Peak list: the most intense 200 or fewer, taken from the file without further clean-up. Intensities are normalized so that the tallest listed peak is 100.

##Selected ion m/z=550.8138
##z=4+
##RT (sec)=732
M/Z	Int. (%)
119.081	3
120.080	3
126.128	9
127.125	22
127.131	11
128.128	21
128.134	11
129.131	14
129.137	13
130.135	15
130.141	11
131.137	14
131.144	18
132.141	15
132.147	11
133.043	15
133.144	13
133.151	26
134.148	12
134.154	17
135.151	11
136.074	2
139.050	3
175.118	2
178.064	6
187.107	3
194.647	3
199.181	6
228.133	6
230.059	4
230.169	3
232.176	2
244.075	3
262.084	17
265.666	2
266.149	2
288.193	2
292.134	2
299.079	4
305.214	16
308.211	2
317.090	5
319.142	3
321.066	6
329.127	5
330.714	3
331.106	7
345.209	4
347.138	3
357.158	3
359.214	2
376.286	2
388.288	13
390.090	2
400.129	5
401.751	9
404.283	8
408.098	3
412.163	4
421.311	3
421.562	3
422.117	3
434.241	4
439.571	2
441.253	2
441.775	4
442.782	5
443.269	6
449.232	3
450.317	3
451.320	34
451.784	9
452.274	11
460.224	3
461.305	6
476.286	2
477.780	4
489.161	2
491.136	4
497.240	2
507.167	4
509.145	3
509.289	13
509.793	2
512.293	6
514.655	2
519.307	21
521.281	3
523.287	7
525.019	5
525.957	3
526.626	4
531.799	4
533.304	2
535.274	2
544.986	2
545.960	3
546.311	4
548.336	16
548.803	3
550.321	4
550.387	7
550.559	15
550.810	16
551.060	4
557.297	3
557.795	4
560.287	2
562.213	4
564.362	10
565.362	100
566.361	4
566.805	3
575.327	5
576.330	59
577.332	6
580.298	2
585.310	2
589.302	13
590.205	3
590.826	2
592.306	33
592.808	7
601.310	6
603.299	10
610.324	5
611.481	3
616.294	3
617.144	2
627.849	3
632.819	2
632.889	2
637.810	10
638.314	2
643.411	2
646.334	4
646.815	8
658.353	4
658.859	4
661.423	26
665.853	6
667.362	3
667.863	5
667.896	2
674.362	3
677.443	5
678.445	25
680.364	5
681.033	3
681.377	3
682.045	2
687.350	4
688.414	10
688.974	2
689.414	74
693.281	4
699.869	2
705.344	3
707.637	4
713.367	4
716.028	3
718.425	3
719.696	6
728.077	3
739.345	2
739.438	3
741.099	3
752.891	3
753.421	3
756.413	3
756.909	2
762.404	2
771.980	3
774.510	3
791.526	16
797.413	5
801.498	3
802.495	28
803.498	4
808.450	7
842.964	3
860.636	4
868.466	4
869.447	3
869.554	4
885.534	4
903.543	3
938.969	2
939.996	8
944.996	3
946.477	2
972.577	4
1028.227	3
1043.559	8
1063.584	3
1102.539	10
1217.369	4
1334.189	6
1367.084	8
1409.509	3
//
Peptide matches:
1. (tmtpro)-VDGLLTC(cam)C(cam)SVLINK(tmtpro) [99%]
Modified residues: a TMTpro tag on the N-terminus, carbamidomethylation on C7, carbamidomethylation on C8 and a TMTpro tag on K14
Chemical formula: C83[13C]14H168N20[15N]4O28S2
Calculated mass: 2199.2252 Da
Intensity explained: 57%
Cleavages seen: 11 of 13
Protein: N(G),N(G)-dimethylarginine dimethylaminohydrolase 1 (DDAH1, O94760)
Neutral mass: 2199.226 Da
Assignments: 126.128 = reporter ion, 127.125 = reporter ion, 127.131 = reporter ion, 128.128 = reporter ion, 128.134 = reporter ion, 129.131 = reporter ion, 129.137 = reporter ion, 130.135 = reporter ion, 130.141 = reporter ion, 131.137 = reporter ion, 131.144 = reporter ion, 132.141 = reporter ion, 132.147 = reporter ion, 133.043 = imm C(cam), 133.144 = reporter ion, 133.151 = reporter ion, 134.148 = reporter ion, 134.154 = reporter ion, 135.151 = reporter ion, 187.107 = int(SV), 228.133 = int(IN), 244.075 = int(TC(cam)-H2O), 262.084 = int(TC(cam)), 305.214 = tag ion, 321.066 = int(C(cam)C(cam)), 329.127 = int(C(cam)SV-H2O), 347.138 = int(C(cam)SV), 376.286 = a1, 390.090 = int(C(cam)C(cam)S-H2O), 404.283 = b1, 408.098 = int(C(cam)C(cam)S), 422.117 = int(TC(cam)C(cam)), 451.320 = y1, 460.224 = int(C(cam)SVL), 507.167 = int(C(cam)C(cam)SV), 509.145 = int(TC(cam)C(cam)S), 519.307 = b2, 546.311 = precursor-H2O++++, 548.336 = a3, 550.810 = precursor++++, 551.060 = precursor++++ M+1, 565.362 = y2, 566.361 = y2 M+1, 576.330 = b3, 577.332 = b3 M+1, 661.423 = y3-NH3, 678.445 = y3, 689.414 = b4, 699.869 = y9++, 756.413 = y10++, 756.909 = y10++ M+1, 774.510 = y4-NH3, 791.526 = y4, 802.495 = b5, 803.498 = b5 M+1, 885.534 = b6-H2O, 903.543 = b6, 1063.584 = b7

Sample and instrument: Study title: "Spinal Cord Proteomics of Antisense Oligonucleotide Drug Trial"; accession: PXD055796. This sample is of Homo sapiens origin. Experimental condition: run type: fraction series; material: spinal cord tissue; extract: high-pH reversed-phase peptide fraction; fraction: 23. The sample was digested using trypsin. Which instrument and fragmentation? Orbitrap Astral and HCD.